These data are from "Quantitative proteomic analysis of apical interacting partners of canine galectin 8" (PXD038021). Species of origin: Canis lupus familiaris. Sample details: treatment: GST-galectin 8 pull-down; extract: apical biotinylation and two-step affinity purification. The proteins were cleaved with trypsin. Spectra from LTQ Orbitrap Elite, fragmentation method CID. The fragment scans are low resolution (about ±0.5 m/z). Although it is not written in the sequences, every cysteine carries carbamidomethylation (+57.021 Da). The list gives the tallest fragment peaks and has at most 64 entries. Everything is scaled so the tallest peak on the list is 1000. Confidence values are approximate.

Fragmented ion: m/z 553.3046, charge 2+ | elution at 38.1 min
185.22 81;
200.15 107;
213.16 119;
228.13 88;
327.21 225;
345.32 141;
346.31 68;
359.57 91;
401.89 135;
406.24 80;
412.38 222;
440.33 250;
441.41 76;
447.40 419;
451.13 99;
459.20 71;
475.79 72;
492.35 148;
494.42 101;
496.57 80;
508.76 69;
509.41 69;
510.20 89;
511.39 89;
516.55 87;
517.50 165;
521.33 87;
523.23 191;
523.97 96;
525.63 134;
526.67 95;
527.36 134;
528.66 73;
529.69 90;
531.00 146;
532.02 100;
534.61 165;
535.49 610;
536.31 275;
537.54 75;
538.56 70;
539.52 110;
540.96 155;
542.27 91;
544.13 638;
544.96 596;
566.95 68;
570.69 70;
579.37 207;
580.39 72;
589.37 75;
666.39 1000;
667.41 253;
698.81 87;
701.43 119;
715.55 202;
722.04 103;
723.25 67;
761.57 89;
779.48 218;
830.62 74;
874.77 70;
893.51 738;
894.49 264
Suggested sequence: IVNISSM(+15.99)LGR (confidence 99%)
PTMs: oxidation on M7; Calculated mass: 1104.5961 Da; Share of listed intensity explained: 48%; Bond coverage: 6 of 9; Source protein: D-beta-hydroxybutyrate dehydrogenase, mitochondrial (BDH1, A0A8P0TKP9)
Fragment ions:
ion	m/z
y3	345.32
y4	492.35
y5	579.37
y6	666.39
y7	779.48
y8	893.51
y8 2+	447.40
b2	213.16
b3	327.21
b4	440.33
b5	527.36
b5-H2O	509.41
a2	185.22
a4	412.38
precursor-H2O 2+	544.13
b4 M+1	441.41
y5 M+1	580.39
y6 M+1	667.41
y8 M+1	894.49